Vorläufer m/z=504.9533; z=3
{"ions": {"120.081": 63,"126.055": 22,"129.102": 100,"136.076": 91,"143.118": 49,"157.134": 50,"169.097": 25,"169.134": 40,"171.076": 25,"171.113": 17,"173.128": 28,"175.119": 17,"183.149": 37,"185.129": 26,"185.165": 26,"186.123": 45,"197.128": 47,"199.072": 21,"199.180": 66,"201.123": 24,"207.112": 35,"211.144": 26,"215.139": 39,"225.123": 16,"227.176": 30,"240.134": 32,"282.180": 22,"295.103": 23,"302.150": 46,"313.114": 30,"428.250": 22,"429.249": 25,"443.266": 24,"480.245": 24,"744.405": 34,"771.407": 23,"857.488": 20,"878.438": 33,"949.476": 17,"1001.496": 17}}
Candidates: {"ESNVIIIGKEKPW": "80%"}
Matched peaks:
| m/z | ion |
|---|---|
| 199.072 | b2-H2O+ |
| 207.112 | y3-NH3++ |
| 302.150 | y2+ |
| 313.114 | b3-H2O+ |
| 429.249 | y7++ |
| 744.405 | y6+ |
| 857.488 | y7+ |

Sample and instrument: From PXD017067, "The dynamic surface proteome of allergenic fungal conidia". The sample: organism: Alternaria alternata; material: resting conidia. The sample was digested using trypsin. Data were collected on Q Exactive.